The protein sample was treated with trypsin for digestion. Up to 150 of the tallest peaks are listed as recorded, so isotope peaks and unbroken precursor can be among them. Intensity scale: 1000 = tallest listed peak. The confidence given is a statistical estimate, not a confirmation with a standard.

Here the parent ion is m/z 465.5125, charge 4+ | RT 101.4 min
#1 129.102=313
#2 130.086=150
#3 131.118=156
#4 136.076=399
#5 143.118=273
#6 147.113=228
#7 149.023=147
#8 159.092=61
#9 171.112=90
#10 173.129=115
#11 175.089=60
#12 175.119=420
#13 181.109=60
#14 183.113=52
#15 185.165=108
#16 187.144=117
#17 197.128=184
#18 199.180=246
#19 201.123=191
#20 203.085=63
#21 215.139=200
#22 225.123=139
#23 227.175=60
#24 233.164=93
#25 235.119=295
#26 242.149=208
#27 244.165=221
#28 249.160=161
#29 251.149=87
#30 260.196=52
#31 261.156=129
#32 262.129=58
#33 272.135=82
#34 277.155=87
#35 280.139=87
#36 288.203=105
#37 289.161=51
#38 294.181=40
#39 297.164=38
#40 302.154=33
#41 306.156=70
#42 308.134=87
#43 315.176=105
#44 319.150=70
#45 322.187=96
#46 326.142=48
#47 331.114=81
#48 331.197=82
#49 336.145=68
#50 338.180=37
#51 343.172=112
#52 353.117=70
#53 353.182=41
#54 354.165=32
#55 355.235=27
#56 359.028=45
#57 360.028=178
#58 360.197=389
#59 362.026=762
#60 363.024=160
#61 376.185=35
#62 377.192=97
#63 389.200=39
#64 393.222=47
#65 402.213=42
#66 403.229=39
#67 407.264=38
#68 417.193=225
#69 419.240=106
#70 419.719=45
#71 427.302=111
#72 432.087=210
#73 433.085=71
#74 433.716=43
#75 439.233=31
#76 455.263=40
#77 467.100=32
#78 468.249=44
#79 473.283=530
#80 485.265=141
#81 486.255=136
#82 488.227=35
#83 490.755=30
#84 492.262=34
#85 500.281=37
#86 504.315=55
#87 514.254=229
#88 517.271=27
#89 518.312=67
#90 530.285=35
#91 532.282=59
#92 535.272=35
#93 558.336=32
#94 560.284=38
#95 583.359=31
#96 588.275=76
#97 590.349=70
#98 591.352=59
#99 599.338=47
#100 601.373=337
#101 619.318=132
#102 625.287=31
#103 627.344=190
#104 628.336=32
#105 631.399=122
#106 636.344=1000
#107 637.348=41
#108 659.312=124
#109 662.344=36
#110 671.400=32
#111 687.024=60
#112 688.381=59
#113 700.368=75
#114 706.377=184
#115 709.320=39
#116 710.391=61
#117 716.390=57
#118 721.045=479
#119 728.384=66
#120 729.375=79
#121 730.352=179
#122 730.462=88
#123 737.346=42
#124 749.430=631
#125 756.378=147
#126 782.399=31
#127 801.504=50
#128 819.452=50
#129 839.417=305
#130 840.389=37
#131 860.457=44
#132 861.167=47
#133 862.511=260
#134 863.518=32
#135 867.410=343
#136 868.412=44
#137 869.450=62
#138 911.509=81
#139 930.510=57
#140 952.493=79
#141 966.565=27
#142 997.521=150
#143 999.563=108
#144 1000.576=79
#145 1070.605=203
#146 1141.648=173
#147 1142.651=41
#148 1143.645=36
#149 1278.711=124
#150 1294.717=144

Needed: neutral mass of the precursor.
1858.021 Da, the result of (m/z minus 1.00728) times 4.

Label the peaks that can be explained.
175.12 is y1 +R, 289.16 is y2 +N, 360.20 is y3 +A, 473.28 is y4 +I, 636.34 is y5 +Y, 749.43 is y6 +L, 862.51 is y7 +L, 999.56 is y8 +H, 1070.61 is y9 +A, 1141.65 is y10 +A, 1278.71 is y11 +H, 688.38 is y12++ +P, 242.15 is b2 +LQ, 355.24 is b3 +L, 860.46 is b8, 997.52 is b9 +H, 272.14 is y2-NH3, 343.17 is y3-NH3, 619.32 is y5-NH3, 225.12 is b2-NH3, 700.37 is b6-H2O, 490.76 is b9-NH3++, 280.14 is internal HAA, 306.16 is internal PHA, 322.19 is internal AHL, 377.19 is internal PHAA, 393.22 is internal AAHL, 514.25 is internal PHAAH, 136.08 is Y immonium, 637.35 is y5 isotope, 863.52 is y7 isotope, 1142.65 is y10 isotope, 1143.65 is y10 2nd isotope

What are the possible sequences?
LQLEPHAAHLLYIANR
P(correct): 99%

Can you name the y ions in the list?
y1, y2, y3, y4, y5, y6, y7, y8, y9, y10, y11 and y12.

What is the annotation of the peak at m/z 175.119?
The identity of the m/z 175.119 peak is y1: the last residue (R), charge 1+.